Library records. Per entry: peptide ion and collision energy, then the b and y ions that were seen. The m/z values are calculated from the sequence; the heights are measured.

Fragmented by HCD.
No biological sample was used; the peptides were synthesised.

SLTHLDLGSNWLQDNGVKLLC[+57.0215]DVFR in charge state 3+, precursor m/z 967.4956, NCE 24
175.119:268 [y1]
421.256:331 [y3]
439.230:315 [b4]
525.792:295 [y8++]
552.314:721 [b5]
660.858:713 [y11++]
667.341:461 [b6]
696.313:340 [y5]
718.372:369 [y12++]
780.425:602 [b7]
782.401:329 [y13++]
809.397:351 [y6]
922.482:347 [y7]
924.479:238 [b9]
1032.520:414 [y17++]
1038.521:319 [b10]
1050.576:239 [y8]
1061.031:674 [y18++]
1117.573:342 [y19++]
1175.086:999 [y20++]
1231.628:610 [y21++]
1300.158:219 [y22++]
1320.709:219 [y11]
1337.685:745 [b12]

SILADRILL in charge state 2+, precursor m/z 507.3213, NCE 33
132.102:56 [y1]
201.123:300 [b2]
245.186:29 [y2]
314.207:37 [b3]
328.690:8 [b6++]
407.263:10 [y7++]
514.371:66 [y4]
629.398:144 [y5]
656.373:82 [b6]
700.435:523 [y6]
769.457:65 [b7]
813.519:999 [y7]
882.541:46 [b8]

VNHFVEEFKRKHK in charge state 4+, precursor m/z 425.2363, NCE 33
147.113:999 [y1]
214.119:84 [b2]
281.849:54 [y6+++]
284.172:348 [y2]
348.735:75 [y5++]
351.178:576 [b3]
486.791:399 [y7++]
495.609:577 [y11+++]
498.246:356 [b4]
533.623:763 [y12+++]
551.312:765 [y8++]
568.368:150 [y4]
597.314:137 [b5]
600.846:503 [y9++]
674.380:952 [y10++]
696.463:97 [y5]
843.531:102 [y6]
972.574:46 [y7]
1101.616:84 [y8]

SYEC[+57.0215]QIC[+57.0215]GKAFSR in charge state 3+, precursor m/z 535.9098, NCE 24
175.119:6 [y1]
251.103:190 [b2]
262.151:5 [y2]
304.679:4 [y5++]
333.190:24 [y6++]
380.145:41 [b3]
409.219:11 [y3]
413.205:70 [y7++]
469.747:59 [y8++]
480.257:23 [y4]
533.777:89 [y9++]
540.176:10 [b4]
608.352:3 [y5]
613.792:371 [y10++]
665.373:17 [y6]
668.234:6 [b5]
678.313:999 [y11++]
759.845:28 [y12++]
781.319:5 [b6]
825.404:28 [y7]
938.488:13 [y8]
1066.546:5 [y9]

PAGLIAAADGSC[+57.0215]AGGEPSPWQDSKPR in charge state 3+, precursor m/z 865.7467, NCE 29
169.097:317 [b2]
175.119:128 [y1]
226.119:720 [b3]
272.172:470 [y2]
339.203:999 [b4]
400.267:68 [y3]
452.287:386 [b5]
487.299:319 [y4]
507.262:393 [y8++]
523.324:266 [b6]
594.361:212 [b7]
599.304:372 [y10++]
602.326:222 [y5]
665.398:96 [b8]
730.384:158 [y6]
756.365:93 [y14++]
780.425:164 [b9]
836.381:63 [y15++]
879.897:46 [y16++]
908.408:63 [y17++]
924.479:44 [b11]
965.921:49 [y18++]
1001.440:118 [y19++]
1013.516:392 [y8]
1036.958:154 [y20++]
1072.477:254 [y21++]
1100.548:127 [y9]
1129.019:178 [y22++]
1197.601:779 [y10]
1249.590:77 [y25++]
1383.665:72 [y12]
1398.632:71 [b16]
1440.687:150 [y13]

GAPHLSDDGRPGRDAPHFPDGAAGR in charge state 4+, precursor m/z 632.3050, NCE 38
129.066:130 [b2]
175.119:383 [y1]
226.119:253 [b3]
322.162:350 [y7++]
431.236:940 [y5]
464.225:120 [y9++]
476.262:123 [b5]
546.263:458 [y6]
578.624:878 [y17+++]
616.966:304 [y18+++]
643.316:999 [y7]
684.319:351 [y20+++]
722.014:658 [y21+++]
760.871:185 [y15++]
767.700:314 [y22+++]
790.384:219 [y8]
800.051:113 [y23+++]
800.385:186 [b16++]
927.443:136 [y9]
1024.496:114 [y10]

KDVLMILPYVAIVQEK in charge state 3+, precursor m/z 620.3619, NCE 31
147.113:25 [y1]
244.129:40 [b2]
276.155:82 [y2]
343.198:54 [b3]
344.205:43 [y6++]
404.214:161 [y3]
407.249:50 [b7++]
455.775:67 [b8++]
456.282:149 [b4]
503.282:504 [y4]
523.798:381 [y9++]
537.307:12 [b9++]
587.322:443 [b5]
616.366:364 [y5]
687.404:864 [y6]
700.406:999 [b6]
786.472:612 [y7]
813.490:846 [b7]
910.543:18 [b8]
949.535:296 [y8]
1046.588:703 [y9]
1073.606:348 [b9]
1159.672:14 [y10]
1172.675:19 [b10]
1243.712:21 [b11]

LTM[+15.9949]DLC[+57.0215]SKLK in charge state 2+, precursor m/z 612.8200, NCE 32
147.113:383 [y1]
215.139:383 [b2]
260.197:258 [y2]
362.174:33 [b3]
374.723:23 [y6++]
388.292:81 [y3]
432.236:27 [y7++]
475.324:188 [y4]
477.201:186 [b4]
483.225:15 [b8++]
505.754:636 [y8++]
539.767:25 [b9++]
556.278:999 [y9++]
590.285:54 [b5]
635.354:471 [y5]
748.439:371 [y6]
750.316:20 [b6]
837.348:14 [b7]
863.466:710 [y7]
965.443:93 [b8]
1010.501:513 [y8]
1078.527:72 [b9]
1111.549:138 [y9]

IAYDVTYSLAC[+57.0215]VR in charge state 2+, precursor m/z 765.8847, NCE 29
175.119:61 [y1]
185.128:294 [b2]
274.187:37 [y2]
348.192:68 [b3]
434.218:133 [y3]
434.721:5 [y7++]
463.219:275 [b4]
485.245:5 [y8++]
505.255:256 [y4]
534.779:10 [y9++]
562.287:71 [b5]
592.292:7 [y10++]
618.339:184 [y5]
663.335:43 [b6]
673.824:25 [y11++]
705.371:520 [y6]
826.398:14 [b7]
868.435:541 [y7]
913.430:14 [b8]
969.482:999 [y8]
1068.551:242 [y9]
1097.551:4 [b10]
1183.578:282 [y10]
1346.641:174 [y11]
1417.678:62 [y12]

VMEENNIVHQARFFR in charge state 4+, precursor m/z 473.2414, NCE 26
231.116:170 [b2]
412.730:119 [y6++]
467.921:108 [y11+++]
481.259:600 [y7++]
510.936:171 [y12+++]
530.794:999 [y8++]
553.950:624 [y13+++]
587.336:370 [y9++]
597.630:830 [y14+++]
644.357:284 [y10++]
701.379:506 [y11++]
717.287:45 [b6]
765.900:459 [y12++]
830.421:253 [y13++]

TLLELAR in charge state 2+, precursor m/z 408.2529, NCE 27
175.119:39 [y1]
215.139:281 [b2]
246.156:26 [y2]
301.187:28 [y5++]
328.223:18 [b3]
357.729:8 [y6++]
359.240:128 [y3]
457.266:3 [b4]
488.283:286 [y4]
601.367:999 [y5]
714.451:42 [y6]

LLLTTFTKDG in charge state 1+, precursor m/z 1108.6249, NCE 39
227.175:999 [b2]
319.161:224 [y3]
340.259:93 [b3]
420.209:94 [y4]
441.307:34 [b4]
567.277:24 [y5]
668.325:17 [y6]

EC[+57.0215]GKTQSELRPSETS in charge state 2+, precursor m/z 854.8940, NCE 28
290.081:227 [b2]
347.102:80 [b3]
475.197:81 [b4]
520.225:412 [y5]
576.245:172 [b5]
595.285:54 [b10++]
676.326:260 [y6]
681.847:130 [y12++]
704.303:106 [b6]
710.357:281 [y13++]
751.849:152 [b13++]
789.410:338 [y7]
790.373:396 [y14++]
802.373:147 [b14++]
918.453:224 [y8]
920.378:66 [b8]
1005.485:564 [y9]
1033.462:60 [b9]
1133.543:426 [y10]
1189.563:304 [b10]
1234.591:999 [y11]
1419.707:215 [y13]